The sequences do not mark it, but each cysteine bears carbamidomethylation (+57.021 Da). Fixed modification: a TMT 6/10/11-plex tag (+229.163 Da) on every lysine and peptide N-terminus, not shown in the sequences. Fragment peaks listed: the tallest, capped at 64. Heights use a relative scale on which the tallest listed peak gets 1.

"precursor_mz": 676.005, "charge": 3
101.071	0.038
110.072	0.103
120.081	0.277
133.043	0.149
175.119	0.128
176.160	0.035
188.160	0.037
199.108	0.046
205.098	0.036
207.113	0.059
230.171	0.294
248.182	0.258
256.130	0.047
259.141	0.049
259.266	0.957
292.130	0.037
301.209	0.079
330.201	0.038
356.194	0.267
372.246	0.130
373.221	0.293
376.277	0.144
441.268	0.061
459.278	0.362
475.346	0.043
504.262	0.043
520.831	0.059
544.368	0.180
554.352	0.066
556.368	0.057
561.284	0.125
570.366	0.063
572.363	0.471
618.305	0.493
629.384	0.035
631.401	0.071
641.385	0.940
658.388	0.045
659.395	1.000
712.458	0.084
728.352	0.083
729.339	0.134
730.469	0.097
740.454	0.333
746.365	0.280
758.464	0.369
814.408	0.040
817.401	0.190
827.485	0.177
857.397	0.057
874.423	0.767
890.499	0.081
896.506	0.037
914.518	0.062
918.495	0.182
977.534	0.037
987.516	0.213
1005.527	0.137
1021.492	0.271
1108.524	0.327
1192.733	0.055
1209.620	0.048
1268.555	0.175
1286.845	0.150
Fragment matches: 175.12 y1 +R, 373.22 y3 +PT, 504.26 y4 +M, 561.28 y5 +G, 618.31 y6 +G, 746.37 y7 +Q, 817.40 y8 +A, 874.42 y9 +G, 1021.49 y10 +F, 1108.52 y11 +S, 1268.56 y12 +C, 301.21 b1 +A, 372.25 b2 +A, 459.28 b3 +S, 572.36 b4 +L, 659.40 b5 +S, 758.46 b6 +V, 918.50 b7 +C, 1005.53 b8 +S, 1209.62 b10 +FG, 259.14 y2-NH3, 356.19 y3-NH3, 728.35 y7-H2O, 729.34 y7-NH3, 857.40 y9-NH3, 441.27 b3-H2O, 554.35 b4-H2O, 641.39 b5-H2O, 740.45 b6-H2O, 987.52 b8-H2O, 544.37 a4, 631.40 a5, 730.47 a6, 890.50 a7, 977.53 a8, 199.11 internal PT, 205.10 internal FG, 292.13 internal SFG, 101.07 Q immonium, 120.08 F immonium, 133.04 C(cam) immonium, 230.17 whole tag
Plausible peptides:
1. AASLSVCSFGAQGGMPTR | 0.99
Molecular formula: C82[13C]4H141N24[15N]O27S2
Calculated monoisotopic mass: 2024.9975 Da
Matched intensity: 78%
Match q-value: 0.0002
Source protein: Ribokinase (rbsK, P36945)
Species: Bacillus subtilis
Neutral mass: 2024.993 Da
Residues whose order the peaks leave open: P16-T17

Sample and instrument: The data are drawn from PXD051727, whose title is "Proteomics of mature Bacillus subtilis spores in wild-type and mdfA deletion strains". Biological source: Bacillus subtilis PY79. Conditions of this sample: strain: PY79; material: mature spores; extract: high pH reversed-phase peptide fraction; fraction: 7. Digestion was done with trypsin. Which instrument? Orbitrap Fusion.